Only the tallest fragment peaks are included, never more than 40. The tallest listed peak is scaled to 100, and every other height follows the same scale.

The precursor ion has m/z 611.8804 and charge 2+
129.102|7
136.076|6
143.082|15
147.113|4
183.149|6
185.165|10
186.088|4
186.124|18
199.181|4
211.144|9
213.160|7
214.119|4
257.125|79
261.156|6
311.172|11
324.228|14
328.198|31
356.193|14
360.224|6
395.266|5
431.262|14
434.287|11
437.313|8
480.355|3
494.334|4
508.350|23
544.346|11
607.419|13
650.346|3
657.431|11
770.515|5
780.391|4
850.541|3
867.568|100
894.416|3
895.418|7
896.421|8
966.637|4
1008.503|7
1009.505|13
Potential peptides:
1. AANVPIIIAVNK: near certain, 99%
Modifications: none
Elemental formula: C56H99N15O15
Calculated mass: 1221.7445 Da
Error: +1.4 ppm
Bond coverage: 10 of 11
Precursor neutral mass: 1221.746 Da
Order not fixed by the main ion series: none
Assigned peaks: y8 = 867.568; b3 = 257.125; a4 = 328.198; internal PIIIA = 508.350; internal NV-CO = 186.124; b2 = 143.082; b4 = 356.193; internal PII = 324.228; y4 = 431.262; internal PIIIAV = 607.419; y8++ = 434.287; internal NVP = 311.172; y6 = 657.431; y5 = 544.346; internal PI = 211.144; internal PIII = 437.313; y1-H2O = 129.102; y2 = 261.156; internal PI-CO = 183.149; y3 = 360.224; y7 = 770.515; internal NV = 214.119; internal AN = 186.088; y9 = 966.637; y1 = 147.113; y8-NH3 = 850.541

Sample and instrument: Species in the dataset: Sulfurospirillum multivorans and Sulfurospirillum cavolei NBRC 109482. Experimental condition: material: cells; extract: crude extract, short SDS gel cleanup. The sample was digested using trypsin. Mass spectrometer Orbitrap Fusion, fragmentation HCD.